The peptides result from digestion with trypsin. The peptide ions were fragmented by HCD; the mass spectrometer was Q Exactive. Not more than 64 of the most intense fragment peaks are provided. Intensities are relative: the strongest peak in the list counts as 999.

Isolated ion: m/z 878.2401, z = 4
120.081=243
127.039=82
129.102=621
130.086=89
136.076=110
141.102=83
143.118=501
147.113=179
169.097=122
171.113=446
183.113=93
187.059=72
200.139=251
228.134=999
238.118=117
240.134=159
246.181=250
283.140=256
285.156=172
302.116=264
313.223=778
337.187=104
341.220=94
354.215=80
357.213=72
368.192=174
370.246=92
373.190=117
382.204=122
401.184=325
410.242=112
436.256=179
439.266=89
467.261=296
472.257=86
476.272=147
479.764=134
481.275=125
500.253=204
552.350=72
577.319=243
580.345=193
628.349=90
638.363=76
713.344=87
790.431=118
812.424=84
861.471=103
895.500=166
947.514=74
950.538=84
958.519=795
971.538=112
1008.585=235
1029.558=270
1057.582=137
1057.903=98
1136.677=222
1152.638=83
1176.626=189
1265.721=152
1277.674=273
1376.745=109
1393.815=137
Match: IGGIGTVPVGRVETGVIKPGM[Oxidation]VVTFAPANVTTEVK
Match probability: 85%
Modifications: oxidation on M21
Calculated mass: 3508.9327 Da
Mass error: -0.4 ppm
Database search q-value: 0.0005
Observed mass: 3508.931 Da
Peaks accounted for:
228.134: b3
958.519: y9
313.223: a4
129.102: y1-H2O
143.118: a2
171.113: b2
401.184: internal PGM[Oxidation]V
1277.674: y12
1029.558: y10
302.116: internal PGM[Oxidation]
283.140: internal PAN
200.139: a3
246.181: y2
577.319: y5
120.081: immonium F
500.253: internal PGM[Oxidation]VV
580.345: b7-H2O
1176.626: y11
147.113: y1
285.156: internal ANV
240.134: internal APA
476.272: y4
479.764: y9++
481.275: b6-H2O
169.097: internal AP
790.431: y7
971.538: y28+++
1376.745: y13
861.471: y8
341.220: b4
130.086: y1-NH3
141.102: internal AP-CO
638.363: internal PVGRVE
357.213: y3-H2O